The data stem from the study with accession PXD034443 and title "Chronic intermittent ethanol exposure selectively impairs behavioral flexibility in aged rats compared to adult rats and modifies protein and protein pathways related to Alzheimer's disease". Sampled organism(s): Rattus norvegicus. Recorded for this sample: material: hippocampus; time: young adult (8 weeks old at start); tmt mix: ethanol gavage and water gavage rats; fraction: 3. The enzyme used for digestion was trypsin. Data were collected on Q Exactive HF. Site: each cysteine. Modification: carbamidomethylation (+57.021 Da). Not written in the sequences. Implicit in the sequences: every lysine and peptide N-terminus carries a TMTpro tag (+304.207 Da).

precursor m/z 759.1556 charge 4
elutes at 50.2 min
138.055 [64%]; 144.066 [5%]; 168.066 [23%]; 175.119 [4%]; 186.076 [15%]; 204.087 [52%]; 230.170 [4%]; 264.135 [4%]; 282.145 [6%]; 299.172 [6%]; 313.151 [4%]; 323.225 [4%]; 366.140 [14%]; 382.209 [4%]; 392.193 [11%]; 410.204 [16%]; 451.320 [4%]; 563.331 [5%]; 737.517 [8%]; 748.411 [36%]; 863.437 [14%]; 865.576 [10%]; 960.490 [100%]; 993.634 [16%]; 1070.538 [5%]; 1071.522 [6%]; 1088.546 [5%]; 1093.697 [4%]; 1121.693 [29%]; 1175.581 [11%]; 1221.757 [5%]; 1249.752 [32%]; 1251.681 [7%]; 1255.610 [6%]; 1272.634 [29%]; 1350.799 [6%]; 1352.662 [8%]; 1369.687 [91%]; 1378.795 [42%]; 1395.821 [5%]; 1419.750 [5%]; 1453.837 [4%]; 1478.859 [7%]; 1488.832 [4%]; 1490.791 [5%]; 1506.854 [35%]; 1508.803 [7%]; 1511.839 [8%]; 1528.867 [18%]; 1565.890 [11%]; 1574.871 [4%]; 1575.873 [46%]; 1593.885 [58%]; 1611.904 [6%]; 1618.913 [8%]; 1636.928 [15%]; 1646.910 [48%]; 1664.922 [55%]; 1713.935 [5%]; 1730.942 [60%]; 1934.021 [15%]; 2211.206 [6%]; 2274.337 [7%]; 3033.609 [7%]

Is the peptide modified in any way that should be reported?
None to report.

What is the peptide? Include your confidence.
KQQQQEQSAPPSQPDGQLQFR
Confidence: firm, 99%

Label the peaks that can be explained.
960.490 = y8, 1369.687 = y12, 1593.885 = b8, 1664.922 = b9, 1646.910 = b9-18, 1575.873 = b8-18, 1378.795 = b6, 748.411 = y6, 1506.854 = b7, 1249.752 = b5, 1121.693 = b4, 1272.634 = y11, 993.634 = b3, 410.204 = internal PPSQ, 1636.928 = a9, 863.437 = y7, 1565.890 = a8, 1175.581 = y10, 865.576 = b2, 1352.662 = y12-17, 737.517 = b1, 3033.609 = parent, 1478.859 = a7, 299.172 = internal GQL, 1350.799 = a6, 282.145 = internal PPS, 1255.610 = y11-17, 1071.522 = y9-17, 1070.538 = y9-18, 1088.546 = y9, 563.331 = y4, 1221.757 = a5, 175.119 = y1, 313.151 = internal PSQ, 264.135 = internal PPS-18, 1093.697 = a4, 1488.832 = b7-18